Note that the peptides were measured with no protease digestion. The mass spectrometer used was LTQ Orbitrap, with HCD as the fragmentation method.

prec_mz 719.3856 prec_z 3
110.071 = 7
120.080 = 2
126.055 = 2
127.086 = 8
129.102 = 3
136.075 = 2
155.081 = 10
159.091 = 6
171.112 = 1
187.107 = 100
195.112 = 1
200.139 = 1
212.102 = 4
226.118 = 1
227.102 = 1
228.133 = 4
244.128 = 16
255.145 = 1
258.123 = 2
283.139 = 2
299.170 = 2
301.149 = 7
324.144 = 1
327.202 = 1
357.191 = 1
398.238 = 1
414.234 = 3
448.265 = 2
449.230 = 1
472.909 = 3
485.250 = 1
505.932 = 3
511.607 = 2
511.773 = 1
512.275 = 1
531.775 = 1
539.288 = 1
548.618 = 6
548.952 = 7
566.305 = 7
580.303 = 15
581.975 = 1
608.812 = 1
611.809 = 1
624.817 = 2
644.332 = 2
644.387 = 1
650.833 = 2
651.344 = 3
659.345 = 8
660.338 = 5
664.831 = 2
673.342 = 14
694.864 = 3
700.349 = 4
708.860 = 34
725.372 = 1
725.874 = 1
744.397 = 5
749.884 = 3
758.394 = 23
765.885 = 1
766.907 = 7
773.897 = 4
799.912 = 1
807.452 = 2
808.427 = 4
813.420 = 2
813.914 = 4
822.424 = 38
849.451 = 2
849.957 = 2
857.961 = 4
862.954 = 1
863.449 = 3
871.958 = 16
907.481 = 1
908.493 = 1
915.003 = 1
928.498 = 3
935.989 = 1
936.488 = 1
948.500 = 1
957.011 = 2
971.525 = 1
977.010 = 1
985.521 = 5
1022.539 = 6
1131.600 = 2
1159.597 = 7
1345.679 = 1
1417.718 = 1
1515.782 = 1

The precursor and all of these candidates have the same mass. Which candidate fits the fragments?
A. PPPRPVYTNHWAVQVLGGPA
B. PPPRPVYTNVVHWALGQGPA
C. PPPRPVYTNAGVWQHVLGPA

A fits best.

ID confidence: 0.99
Ions assigned:
y2 187.107
y3 244.128
y4 301.149
y5 414.234
b2 195.112
b4 448.265
b6 644.387
b7 807.452
b8 908.493
b9 1022.539
b9++ 511.773
b10 1159.597
b10++ 580.303
b11 1345.679
b11++ 673.342
b12++ 708.860
b13 1515.782
b13++ 758.394
b14++ 822.424
b15++ 871.958
b16++ 928.498
b17++ 957.011
b18++ 985.521
y3-H2O 226.118
y4-H2O 283.139
b11-NH3++ 664.831
b12-NH3++ 700.349
b13-NH3++ 749.884
b14-H2O++ 813.420
b14-NH3++ 813.914
b15-H2O++ 862.954
b15-NH3++ 863.449
b17-NH3++ 948.500
b18-NH3++ 977.010
a10 1131.600
internal GP-CO 127.086
internal GP 155.081
internal AV 171.112
internal VQ-CO 200.139
internal GGP 212.102
internal VQ 228.133
internal WA 258.123
internal AVQ 299.170
internal HW 324.144
internal VQV 327.202
internal WAV 357.191
internal AVQV 398.238
internal WAVQ 485.250
H immonium 110.071
Y immonium 136.075
W immonium 159.091